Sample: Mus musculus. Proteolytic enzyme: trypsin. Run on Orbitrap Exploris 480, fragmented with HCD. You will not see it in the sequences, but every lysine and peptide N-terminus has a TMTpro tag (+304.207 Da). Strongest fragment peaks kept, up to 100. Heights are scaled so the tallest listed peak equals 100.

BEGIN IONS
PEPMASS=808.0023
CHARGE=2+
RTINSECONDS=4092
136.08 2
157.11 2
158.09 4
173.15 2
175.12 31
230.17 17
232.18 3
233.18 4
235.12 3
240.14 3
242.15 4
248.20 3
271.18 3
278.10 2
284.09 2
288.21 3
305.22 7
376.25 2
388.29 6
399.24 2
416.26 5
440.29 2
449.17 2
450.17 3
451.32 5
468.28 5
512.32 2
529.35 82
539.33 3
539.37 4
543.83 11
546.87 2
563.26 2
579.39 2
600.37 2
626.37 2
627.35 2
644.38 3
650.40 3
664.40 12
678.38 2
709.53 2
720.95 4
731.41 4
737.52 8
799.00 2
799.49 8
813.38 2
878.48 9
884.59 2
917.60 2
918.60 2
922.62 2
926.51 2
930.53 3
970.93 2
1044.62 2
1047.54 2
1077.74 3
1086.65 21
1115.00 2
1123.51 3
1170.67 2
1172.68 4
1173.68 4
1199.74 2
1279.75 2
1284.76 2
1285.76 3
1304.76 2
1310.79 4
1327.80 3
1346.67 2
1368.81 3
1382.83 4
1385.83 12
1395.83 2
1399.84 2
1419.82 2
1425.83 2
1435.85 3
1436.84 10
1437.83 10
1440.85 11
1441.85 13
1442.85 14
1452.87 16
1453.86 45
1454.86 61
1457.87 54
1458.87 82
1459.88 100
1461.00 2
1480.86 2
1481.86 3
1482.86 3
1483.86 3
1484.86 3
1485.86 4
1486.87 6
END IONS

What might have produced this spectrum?
KFSDIQIR
Confidence: high, 99%
Close rivals: none

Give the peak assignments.
y1-H2O (157.11), y1-NH3 (158.09), y1 (175.12), y2-NH3 (271.18), y2 (288.21), cleaved tag (305.22), y3-NH3 (399.24), y3 (416.26), y4-NH3 (512.32), y4 (529.35), b4²⁺ (543.83), b5²⁺ (600.37), y5-H2O (626.37), y5-NH3 (627.35), y5 (644.38), b6²⁺ (664.40), a1 (709.53), b7²⁺ (720.95), y6 (731.41), b1 (737.52), parent-H2O²⁺ (799.00), parent-NH3²⁺ (799.49), y7 (878.48), b2 (884.59), b4 (1086.65), b5 (1199.74), b6 (1327.80)

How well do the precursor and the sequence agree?
m/z calculated: 807.9948. Resulting error: +9.3 ppm.

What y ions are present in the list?
y1, y2, y3, y4, y5, y6 and y7.

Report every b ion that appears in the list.
b1, b2, b4, b5, b6 and b7.

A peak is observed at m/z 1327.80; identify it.
The identity of the m/z 1327.80 peak is b6: the first 6 residues (KFSDIQ), charge 1+.